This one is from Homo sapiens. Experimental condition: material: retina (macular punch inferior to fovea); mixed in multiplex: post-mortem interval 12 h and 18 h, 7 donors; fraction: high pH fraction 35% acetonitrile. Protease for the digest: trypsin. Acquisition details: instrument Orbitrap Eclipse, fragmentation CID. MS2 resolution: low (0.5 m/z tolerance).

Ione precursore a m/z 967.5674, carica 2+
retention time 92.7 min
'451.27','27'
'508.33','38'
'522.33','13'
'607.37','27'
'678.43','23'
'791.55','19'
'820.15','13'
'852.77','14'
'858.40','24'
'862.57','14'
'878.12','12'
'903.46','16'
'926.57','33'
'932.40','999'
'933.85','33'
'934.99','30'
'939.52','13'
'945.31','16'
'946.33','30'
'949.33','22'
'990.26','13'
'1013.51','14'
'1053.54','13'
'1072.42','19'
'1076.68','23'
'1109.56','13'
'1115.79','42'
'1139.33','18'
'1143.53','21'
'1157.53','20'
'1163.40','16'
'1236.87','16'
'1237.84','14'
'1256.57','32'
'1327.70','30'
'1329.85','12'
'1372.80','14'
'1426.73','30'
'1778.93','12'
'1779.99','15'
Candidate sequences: {"(tmtpro)-YENFLTALAVGK(tmtpro)": "99%"}
Modified residues: a TMTpro tag on the N-terminus and a TMTpro tag on K12 | Elemental formula: C78[13C]14H146N16[15N]4O24 | Calculated monoisotopic mass: 1933.1170 Da | Precursor error: +1.7 ppm | Intensity explained: 16% | Taxon: Homo sapiens | Observed mass: 1933.120 Da | Residues the ladder does not order: Y1-F4, L5-A7
Assigned peaks: {"451.27": "y1", "508.33": "y2", "607.37": "y3", "678.43": "y4", "791.55": "y5", "1076.68": "y8", "858.40": "b4", "1143.53": "b7", "1256.57": "b8", "1327.70": "b9", "1426.73": "b10"}